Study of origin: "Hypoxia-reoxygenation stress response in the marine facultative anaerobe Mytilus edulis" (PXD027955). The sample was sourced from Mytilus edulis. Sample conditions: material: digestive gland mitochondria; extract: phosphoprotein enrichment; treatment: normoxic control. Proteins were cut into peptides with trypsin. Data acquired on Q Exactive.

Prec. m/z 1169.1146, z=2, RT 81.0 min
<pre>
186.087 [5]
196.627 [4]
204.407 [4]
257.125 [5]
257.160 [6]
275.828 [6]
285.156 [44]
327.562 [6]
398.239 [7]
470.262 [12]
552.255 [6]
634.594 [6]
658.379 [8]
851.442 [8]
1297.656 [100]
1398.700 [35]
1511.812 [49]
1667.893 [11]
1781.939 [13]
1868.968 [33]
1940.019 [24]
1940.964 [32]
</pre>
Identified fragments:
- y5, 658.379
- y10, 1297.656
- y11 +T, 1398.700
- y12 +L, 1511.812
- y14 +GV, 1667.893
- y15 +N, 1781.939
- y16 +S, 1868.968
- y17 +A, 1940.019
- b2 +NA, 186.087
- b3 +V, 285.156
- b4 +I, 398.239
- a3, 257.160
Call: NAVIASNGVLTPNHQYIQELR (prob. 99%)
Elemental formula: C102H165N31O32
Share of listed intensity explained: 79%
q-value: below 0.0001
Source protein: AASS (MEDL_1587, A0A8S3PRE3)
Measured neutral mass: 2336.215 Da